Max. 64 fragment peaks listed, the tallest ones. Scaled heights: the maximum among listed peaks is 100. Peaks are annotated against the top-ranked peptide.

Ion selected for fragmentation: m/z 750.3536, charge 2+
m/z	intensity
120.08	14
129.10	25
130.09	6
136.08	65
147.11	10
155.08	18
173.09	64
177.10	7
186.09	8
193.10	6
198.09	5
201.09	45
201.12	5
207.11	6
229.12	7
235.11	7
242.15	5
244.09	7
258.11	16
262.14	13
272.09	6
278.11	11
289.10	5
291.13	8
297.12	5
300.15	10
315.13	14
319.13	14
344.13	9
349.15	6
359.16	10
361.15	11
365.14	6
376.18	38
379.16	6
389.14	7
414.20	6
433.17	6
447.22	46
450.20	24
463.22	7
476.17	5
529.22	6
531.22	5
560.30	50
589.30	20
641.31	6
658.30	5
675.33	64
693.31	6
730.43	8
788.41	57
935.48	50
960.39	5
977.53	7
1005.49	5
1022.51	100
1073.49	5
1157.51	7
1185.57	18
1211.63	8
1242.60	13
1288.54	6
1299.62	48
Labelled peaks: y1 (147.11); y2 (262.14); y3 (376.18); y4 (447.22); y5 (560.30); y6 (675.33); y7 (788.41); y8 (935.48); y9 (1022.51); y10 (1185.57); y11 (1242.60); y12 (1299.62); b2 (201.09); b3 (258.11); b4 (315.13); y1-H2O (129.10); y1-NH3 (130.09); y3-NH3 (359.16); y6-NH3 (658.30); y9-NH3 (1005.49); y12-H2O++ (641.31); b4-H2O (297.12); a2 (173.09); int. AN (186.09); int. ID-CO (201.12); int. SF-CO (207.11); int. ID (229.12); int. SF (235.11); int. EGG (244.09); int. GGY (278.11); int. DLA (300.15); int. GGYS (365.14); int. DLAN (414.20); int. SFID (463.22); imm F (120.08); imm Y (136.08)
Interpretation: AEGGYSFIDLANDK (0.99)
Formula: C66H98N16O24; Calculated mass: 1498.6940 Da; Precursor mass error: -0.9 ppm; Cleavages seen: 12 of 13; Source protein: Uncharacterized protein (PBR_1688, D8DVT0); Protein positions: 80-93; Measured neutral mass: 1498.693 Da

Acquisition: The material is from Segatella baroniae B14. Recorded for this sample: strain: B14; material: cells; medium: M2-B. Proteins were digested with trypsin. MS/MS on Q Exactive HF, fragmentation by HCD.